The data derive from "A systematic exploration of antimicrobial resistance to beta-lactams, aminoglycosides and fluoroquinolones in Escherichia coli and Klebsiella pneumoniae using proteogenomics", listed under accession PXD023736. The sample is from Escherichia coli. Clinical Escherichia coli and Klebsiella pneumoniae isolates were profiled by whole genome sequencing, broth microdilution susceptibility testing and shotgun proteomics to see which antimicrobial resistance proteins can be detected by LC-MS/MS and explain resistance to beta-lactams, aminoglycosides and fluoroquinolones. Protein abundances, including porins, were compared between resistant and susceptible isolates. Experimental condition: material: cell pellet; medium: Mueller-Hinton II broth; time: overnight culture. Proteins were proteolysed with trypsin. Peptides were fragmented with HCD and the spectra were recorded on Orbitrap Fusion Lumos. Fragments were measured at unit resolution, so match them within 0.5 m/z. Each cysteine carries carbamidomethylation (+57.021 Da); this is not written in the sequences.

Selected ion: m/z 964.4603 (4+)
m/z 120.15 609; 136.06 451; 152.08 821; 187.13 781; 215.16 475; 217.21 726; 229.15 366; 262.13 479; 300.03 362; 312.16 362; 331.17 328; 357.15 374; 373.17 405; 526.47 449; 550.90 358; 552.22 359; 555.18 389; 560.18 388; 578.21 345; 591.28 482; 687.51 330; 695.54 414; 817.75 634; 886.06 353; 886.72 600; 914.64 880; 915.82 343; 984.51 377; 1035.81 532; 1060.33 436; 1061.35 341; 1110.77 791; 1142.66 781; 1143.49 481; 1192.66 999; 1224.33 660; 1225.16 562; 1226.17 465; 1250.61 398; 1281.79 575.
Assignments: 120.15 [imm. F], 136.06 [imm. Y], 187.13 [a2], 215.16 [b2], 914.64 [y17 2+], 1035.81 [y19 2+], 1142.66 [y21 2+], 1224.33 [y22 2+], 1250.61 [y11]
Rank 1: ITDTSSVFNTDLLYTIELGHGLNVAECMAHSAM(+15.99)AR with an M+1 precursor
How sure: possible, 60%
Also possible: ITDTSSVFNTDLLYTIELGHGLN(+0.98)VAECMAHSAM(+15.99)AR, unlikely, 10%; ITDTSSVFN(+0.98)TDLLYTIELGHGLNVAECMAHSAM(+15.99)AR, unlikely, 5%; other, unlikely, 25%